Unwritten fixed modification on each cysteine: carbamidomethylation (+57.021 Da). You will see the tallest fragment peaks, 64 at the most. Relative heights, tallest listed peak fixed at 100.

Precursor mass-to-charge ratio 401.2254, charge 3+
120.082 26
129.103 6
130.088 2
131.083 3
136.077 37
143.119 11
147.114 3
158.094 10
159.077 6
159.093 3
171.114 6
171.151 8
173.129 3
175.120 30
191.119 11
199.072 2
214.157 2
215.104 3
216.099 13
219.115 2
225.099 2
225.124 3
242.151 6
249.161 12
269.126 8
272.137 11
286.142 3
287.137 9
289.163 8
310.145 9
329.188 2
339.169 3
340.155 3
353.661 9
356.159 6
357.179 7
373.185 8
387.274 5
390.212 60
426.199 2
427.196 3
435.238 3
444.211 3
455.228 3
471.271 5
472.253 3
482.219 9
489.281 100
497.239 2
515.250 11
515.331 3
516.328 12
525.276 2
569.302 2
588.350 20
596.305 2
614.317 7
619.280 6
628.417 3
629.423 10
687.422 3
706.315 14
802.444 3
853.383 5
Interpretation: ASQLDVVVTNR [99%]
Monoisotopic mass: 1200.6463 Da
Error: +6.7 ppm
Cleavages seen: 9 of 10
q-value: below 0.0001
Source protein: Large ribosomal subunit protein eL32z (RPL32A, P49211)
Protein positions: 113-123
Observed mass: 1200.654 Da
Residues the ladder does not order: A1-S2
Marked peaks:
| m/z | ion |
|---|---|
| 489.281 | y4 |
| 390.212 | y3 |
| 175.120 | y1 |
| 588.350 | y5 |
| 216.099 | SQ internal |
| 515.250 | b5 |
| 272.137 | y2-NH3 |
| 158.094 | y1-NH3 |
| 287.137 | b3 |
| 269.126 | b3-H2O |
| 373.185 | y3-NH3 |
| 289.163 | y2 |
| 614.317 | b6 |
| 357.179 | QLD internal |
| 242.151 | QL internal |
| 159.077 | b2 |
| 471.271 | y4-H2O |
| 131.083 | a2 |
| 472.253 | y4-NH3 |
| 444.211 | SQLD internal |
| 687.422 | y6 |
| 215.104 | DV internal |
| 802.444 | y7 |
| 497.239 | b5-H2O |
| 596.305 | b6-H2O |
| 214.157 | QL-CO internal |

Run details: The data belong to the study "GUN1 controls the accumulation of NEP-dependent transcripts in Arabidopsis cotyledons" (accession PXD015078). The sample under study is from Arabidopsis thaliana. Experimental condition: strain: Col-0; genotype: wild type; material: seedlings (cotyledons); treatment: lincomycin; time: 6 days after sowing; extract: soluble protein fraction. Proteins were subjected to digestion with trypsin. The spectra were recorded on Q Exactive.